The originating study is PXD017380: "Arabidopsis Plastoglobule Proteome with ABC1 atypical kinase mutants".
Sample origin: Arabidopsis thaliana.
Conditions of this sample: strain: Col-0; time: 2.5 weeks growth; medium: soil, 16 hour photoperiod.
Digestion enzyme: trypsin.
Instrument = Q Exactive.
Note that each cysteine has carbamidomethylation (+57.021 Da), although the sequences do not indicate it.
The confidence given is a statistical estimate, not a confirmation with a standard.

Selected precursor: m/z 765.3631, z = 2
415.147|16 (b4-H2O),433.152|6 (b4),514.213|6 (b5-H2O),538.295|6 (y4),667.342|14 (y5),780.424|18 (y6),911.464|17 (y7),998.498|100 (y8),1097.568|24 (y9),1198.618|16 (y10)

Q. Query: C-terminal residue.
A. The residue is arginine (R).

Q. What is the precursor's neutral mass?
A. Multiplying (m/z − 1.00728) by 2 gives a neutral mass of 1528.712 Da.

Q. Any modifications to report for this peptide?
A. None.

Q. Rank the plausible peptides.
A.
1) SDETVSMIESYLR (0.99)

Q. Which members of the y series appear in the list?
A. y4, y5, y6, y7, y8, y9 and y10.

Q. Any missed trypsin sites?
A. Zero.

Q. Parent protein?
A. Aconitate hydratase 2, mitochondrial (ACO2, Q94A28), residues 427 to 439; number of other genes with the same peptide: 3.

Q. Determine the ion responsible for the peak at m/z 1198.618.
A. The peak at m/z 1198.618 is y10: the last 10 residues (TVSMIESYLR), charge 1+.